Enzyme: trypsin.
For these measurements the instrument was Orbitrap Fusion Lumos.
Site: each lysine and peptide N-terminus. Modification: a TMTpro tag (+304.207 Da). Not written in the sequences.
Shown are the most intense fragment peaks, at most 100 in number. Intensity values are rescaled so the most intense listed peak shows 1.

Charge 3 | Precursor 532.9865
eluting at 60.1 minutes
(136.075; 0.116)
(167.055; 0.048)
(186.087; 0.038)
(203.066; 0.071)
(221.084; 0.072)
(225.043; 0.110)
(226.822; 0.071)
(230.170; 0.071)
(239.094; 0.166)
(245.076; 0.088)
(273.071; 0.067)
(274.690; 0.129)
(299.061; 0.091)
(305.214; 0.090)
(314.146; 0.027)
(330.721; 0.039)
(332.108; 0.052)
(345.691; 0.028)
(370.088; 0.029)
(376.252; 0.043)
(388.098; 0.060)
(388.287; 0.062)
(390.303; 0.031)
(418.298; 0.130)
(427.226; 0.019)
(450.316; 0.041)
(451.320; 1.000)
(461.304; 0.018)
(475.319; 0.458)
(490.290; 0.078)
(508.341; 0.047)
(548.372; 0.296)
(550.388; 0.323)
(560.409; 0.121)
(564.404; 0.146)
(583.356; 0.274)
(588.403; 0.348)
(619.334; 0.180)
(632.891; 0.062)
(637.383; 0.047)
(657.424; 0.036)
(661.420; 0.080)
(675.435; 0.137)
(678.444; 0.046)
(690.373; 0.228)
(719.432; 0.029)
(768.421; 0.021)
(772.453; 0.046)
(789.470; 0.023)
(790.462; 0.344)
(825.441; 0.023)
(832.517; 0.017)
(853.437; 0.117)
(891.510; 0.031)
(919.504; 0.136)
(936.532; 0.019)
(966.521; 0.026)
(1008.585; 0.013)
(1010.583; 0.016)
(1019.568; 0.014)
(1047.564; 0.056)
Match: LGISDEQVK
Certainty: 99%
Other candidates: -
Mods: only the fixed ones
Molecular formula: C58[13C]14H123N13[15N]4O22
Monoisotopic mass: 1595.9380 Da
Mass error: -0.2 ppm
Matched intensity: 55%
Neutral mass: 1595.938 Da
Assignments:
203.066,internal SD
245.076,internal DE
305.214,whole tag
332.108,internal SDE
390.303,a1
418.298,b1
451.320,y1
475.319,b2
550.388,y2
560.409,a3
588.403,b3
657.424,b4-H2O
661.420,y3-NH3
675.435,b4
678.444,y3
772.453,b5-H2O
790.462,b5
891.510,a6
919.504,b6
1019.568,a7
1047.564,b7